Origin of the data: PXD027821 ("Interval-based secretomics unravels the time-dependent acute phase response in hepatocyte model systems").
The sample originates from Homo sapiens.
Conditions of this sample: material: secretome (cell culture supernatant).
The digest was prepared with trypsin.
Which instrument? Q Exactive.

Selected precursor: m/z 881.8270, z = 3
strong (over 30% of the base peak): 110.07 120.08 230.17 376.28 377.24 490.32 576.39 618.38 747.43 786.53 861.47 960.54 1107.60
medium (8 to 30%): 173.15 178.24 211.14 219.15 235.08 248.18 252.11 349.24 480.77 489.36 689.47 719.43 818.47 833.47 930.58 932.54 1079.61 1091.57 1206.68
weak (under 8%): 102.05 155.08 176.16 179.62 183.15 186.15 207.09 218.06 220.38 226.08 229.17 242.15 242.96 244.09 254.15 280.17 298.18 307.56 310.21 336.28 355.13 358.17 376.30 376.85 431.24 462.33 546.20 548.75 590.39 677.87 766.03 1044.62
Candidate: (+229.16)-FIQENVFVAANHNGSPLSIK(+229.16)
Match confidence: 99%
Modifications: a TMT 6/10/11-plex tag on the N-terminus and a TMT 6/10/11-plex tag on K20; Elemental formula: C115[13C]8H193N29[15N]2O33; Monoisotopic mass: 2642.4586 Da; Precursor mass error: +0.2 ppm; Intensity explained: 80%; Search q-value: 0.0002; Source protein: Uridine 5'-monophosphate synthase (UMPS, P11172); Precursor neutral mass: 2642.459 Da; Stretches of unproven order: A9-H12, G14-S15
Peak assignments: 110.07 immonium H, 120.08 immonium F, 211.14 internal PL, 226.08 internal EN-H2O, 230.17 cleaved tag, 242.15 internal IQ, 244.09 internal EN, 252.11 internal NH, 280.17 internal SPL-H2O, 298.18 internal SPL, 349.24 a1+, 376.28 y1+, 377.24 b1+, 462.33 a2+, 489.36 y2+, 490.32 b2+, 576.39 y3+, 590.39 a3+, 618.38 b3+, 689.47 y4+, 719.43 a4+, 747.43 b4+, 786.53 y5+, 833.47 y14-H2O++, 861.47 b5+, 930.58 y7+, 932.54 a6+, 960.54 b6+, 1044.62 y8+, 1079.61 a7+, 1107.60 b7+, 1206.68 b8+